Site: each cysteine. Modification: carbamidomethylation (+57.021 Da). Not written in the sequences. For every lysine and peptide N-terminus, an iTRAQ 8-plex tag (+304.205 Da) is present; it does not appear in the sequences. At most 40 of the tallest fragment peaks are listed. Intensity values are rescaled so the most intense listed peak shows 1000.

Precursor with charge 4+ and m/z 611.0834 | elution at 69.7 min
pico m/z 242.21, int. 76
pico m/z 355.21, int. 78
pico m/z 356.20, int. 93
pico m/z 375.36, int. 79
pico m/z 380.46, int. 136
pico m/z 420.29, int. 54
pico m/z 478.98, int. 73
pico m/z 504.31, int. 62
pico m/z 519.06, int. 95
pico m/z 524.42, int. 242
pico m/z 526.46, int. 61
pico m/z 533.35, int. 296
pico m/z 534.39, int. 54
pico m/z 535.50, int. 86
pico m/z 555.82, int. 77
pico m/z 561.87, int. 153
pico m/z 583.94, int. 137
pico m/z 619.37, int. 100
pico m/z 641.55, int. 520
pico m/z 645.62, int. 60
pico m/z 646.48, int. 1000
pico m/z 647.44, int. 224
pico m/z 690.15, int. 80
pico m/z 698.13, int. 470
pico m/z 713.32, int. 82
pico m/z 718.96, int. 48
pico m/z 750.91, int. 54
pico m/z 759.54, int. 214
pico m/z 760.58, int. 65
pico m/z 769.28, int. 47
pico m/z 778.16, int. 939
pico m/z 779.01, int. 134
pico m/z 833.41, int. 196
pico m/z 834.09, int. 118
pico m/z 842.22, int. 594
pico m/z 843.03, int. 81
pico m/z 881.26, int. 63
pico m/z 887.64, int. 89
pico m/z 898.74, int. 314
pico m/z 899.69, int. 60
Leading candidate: DLILQCLDDKDESIR
Assignment confidence: very strong, 99%
Competing matches: n/a
Modifications: only the fixed ones | Formula: C90[13C]14H177N27[15N]2O35S | Calculated monoisotopic mass: 2440.3093 Da | Explained intensity: 80% | From protein: AP-3 complex subunit delta-1 (Ap3d1, F7F0K5) | Position in protein: 343-357
Identified fragments: 375.36 -> y3 +SIR; 504.31 -> y4 +E; 619.37 -> y5 +D; 526.46 -> y6^2 +K; 583.94 -> y7^2 +D; 641.55 -> y8^2 +D; 698.13 -> y9^2 +L; 778.16 -> y10^2 +C; 519.06 -> y10^3; 842.22 -> y11^2 +Q; 561.87 -> y11^3; 898.74 -> y12^2 +L; 420.29 -> b1 +D; 533.35 -> b2 +L; 646.48 -> b3 +I; 759.54 -> b4 +L; 380.46 -> b4^2; 887.64 -> b5 +Q; 524.42 -> b6^2 +C; 534.39 -> b2 iso1; 647.44 -> b3 iso1; 760.58 -> b4 iso1

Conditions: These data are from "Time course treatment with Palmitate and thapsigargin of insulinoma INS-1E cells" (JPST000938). The sample was obtained from Rattus rattus. Cleaved with trypsin. The peptide ions were fragmented by CID; the mass spectrometer was LTQ Orbitrap Velos. MS2 resolution: low (0.5 m/z tolerance).